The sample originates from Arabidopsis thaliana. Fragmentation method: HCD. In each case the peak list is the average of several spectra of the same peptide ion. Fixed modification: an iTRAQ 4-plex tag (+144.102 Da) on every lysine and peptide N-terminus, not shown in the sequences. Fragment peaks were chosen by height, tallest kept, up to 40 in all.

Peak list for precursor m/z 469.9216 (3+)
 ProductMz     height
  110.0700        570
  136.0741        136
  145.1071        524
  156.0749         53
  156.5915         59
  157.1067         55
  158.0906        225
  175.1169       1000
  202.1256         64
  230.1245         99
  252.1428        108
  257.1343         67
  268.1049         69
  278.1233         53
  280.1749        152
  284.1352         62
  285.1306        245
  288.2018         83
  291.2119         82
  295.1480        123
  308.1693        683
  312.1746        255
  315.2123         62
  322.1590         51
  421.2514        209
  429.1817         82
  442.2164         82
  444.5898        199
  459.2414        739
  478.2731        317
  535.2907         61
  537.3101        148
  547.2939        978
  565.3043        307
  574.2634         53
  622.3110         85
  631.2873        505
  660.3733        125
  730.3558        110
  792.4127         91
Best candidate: YIGSLVGDFHR
Assignment confidence: almost certain, 99%
Chemical formula: C62[13C]3H98N17[15N]O17 | Theoretical neutral mass: 1406.7428 Da | Cleavages seen: 10 of 10 | Source protein: Fructose-1,6-bisphosphatase 1, chloroplastic (CFBP1, P25851) | Location: 329-339 | Organism: Arabidopsis thaliana | Order not fixed by the main ion series: none
Peak assignments: {"imm H": 110.0700, "imm Y": 136.0741, "whole tag": 145.1071, "y2²⁺": 156.5915, "y1-H2O": 157.1067, "y1-NH3": 158.0906, "y1": 175.1169, "y3²⁺": 230.1245, "internal FH-CO": 257.1343, "a1": 280.1749, "internal FH": 285.1306, "y2-NH3": 295.1480, "b1": 308.1693, "y2": 312.1746, "b2": 421.2514, "y3-NH3": 442.2164, "y3": 459.2414, "b3": 478.2731, "a4": 537.3101, "b4-H2O": 547.2939, "b4": 565.3043, "y4": 574.2634, "y5": 631.2873, "b5-H2O": 660.3733, "y6": 730.3558}